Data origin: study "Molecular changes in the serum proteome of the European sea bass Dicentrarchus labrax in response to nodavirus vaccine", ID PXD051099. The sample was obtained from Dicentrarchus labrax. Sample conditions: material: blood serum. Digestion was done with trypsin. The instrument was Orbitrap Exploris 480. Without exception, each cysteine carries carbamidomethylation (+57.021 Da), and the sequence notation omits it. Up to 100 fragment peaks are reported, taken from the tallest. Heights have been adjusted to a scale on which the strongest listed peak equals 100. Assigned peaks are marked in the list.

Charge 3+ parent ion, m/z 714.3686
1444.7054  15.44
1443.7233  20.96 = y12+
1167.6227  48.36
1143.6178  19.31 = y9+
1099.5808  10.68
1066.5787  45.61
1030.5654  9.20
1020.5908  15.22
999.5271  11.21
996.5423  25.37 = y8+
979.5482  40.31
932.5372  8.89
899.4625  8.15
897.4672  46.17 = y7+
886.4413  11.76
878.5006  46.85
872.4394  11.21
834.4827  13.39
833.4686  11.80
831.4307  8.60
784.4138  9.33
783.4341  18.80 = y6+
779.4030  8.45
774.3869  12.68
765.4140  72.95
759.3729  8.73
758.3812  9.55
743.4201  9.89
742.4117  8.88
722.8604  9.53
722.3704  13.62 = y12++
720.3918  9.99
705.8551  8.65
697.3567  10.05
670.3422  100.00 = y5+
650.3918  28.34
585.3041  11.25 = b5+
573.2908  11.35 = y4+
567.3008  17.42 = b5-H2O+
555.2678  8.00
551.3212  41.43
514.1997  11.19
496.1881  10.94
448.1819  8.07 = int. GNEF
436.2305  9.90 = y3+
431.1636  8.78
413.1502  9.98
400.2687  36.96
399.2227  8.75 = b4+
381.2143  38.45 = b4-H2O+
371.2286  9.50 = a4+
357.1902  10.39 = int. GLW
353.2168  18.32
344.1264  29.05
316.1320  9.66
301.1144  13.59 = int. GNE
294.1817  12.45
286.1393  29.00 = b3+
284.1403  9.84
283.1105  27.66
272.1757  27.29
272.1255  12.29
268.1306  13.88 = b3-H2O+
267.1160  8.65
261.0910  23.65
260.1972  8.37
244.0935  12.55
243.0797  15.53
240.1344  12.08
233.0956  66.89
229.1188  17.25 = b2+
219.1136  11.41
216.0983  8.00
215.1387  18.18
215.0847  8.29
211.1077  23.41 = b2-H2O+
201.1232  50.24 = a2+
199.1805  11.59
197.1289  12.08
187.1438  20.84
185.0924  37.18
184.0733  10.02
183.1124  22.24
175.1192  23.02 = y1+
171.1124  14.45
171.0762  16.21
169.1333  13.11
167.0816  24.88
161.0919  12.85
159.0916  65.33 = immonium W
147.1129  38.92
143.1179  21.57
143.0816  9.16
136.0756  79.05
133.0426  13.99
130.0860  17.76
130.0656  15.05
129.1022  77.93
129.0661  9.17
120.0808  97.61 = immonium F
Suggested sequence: EVGLWIGNEFVNLPHNFR, probability 99%
Precursor mass error: -0.7 ppm | Share of listed intensity explained: 32% | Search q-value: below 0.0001 | Source protein: Carbonic anhydrase 6 (ca6, A0A8C4I1A0) | Order taken from the database: E1-V2, G7-E9, N16-F17
Likely co-fragmented peptide: EMTSTIDVGLSFK (2+, m/z 714.36): y1+ 147.1129, b2+ 261.0910, y2+ 294.1817, y5+ 551.3212, y6+ 650.3918, y7+ 765.4140, y8+ 878.5006, y9+ 979.5482, y10+ 1066.5787, y11+ 1167.6227